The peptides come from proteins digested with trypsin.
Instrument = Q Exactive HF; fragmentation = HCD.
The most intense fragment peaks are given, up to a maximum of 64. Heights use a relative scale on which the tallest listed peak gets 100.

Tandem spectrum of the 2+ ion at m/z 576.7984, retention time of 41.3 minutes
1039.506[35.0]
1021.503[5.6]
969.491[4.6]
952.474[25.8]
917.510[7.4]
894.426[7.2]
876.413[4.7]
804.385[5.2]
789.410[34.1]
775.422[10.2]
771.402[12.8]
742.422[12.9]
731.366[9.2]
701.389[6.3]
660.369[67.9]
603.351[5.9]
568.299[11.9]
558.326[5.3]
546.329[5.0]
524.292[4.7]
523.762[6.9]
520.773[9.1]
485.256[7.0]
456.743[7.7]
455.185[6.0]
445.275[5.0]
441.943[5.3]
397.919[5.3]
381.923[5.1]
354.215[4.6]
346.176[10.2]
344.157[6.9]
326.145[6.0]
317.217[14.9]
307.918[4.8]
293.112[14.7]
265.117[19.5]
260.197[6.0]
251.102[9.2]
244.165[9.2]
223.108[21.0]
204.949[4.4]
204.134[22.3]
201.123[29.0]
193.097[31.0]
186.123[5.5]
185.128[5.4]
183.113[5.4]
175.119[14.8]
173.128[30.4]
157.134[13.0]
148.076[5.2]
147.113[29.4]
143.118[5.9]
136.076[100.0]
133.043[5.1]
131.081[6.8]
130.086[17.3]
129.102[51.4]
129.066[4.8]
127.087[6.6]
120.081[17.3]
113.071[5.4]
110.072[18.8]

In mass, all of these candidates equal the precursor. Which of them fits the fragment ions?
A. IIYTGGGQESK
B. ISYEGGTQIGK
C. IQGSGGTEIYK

B, which is ISYEGGTQIGK. Matched b and y fragment ions: 2 for A, 11 for B and 2 for C.

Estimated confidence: confident, 99%
Fragment matches:
immonium Y	136.076
y7	660.369
y1-H2O	129.102
y10	1039.506
y8	789.410
a2	173.128
y1	147.113
b2	201.123
y9	952.474
y2	204.134
internal SY-CO	223.108
internal YE-CO	265.117
y1-NH3	130.086
y3	317.217
internal YE	293.112
y8-H2O	771.402
b3-H2O	346.176
internal SY	251.102
internal GGTQ	344.157
y6	603.351
y10-H2O	1021.503
y2-H2O	186.123
b2-H2O	183.113
y4	445.275
y5	546.329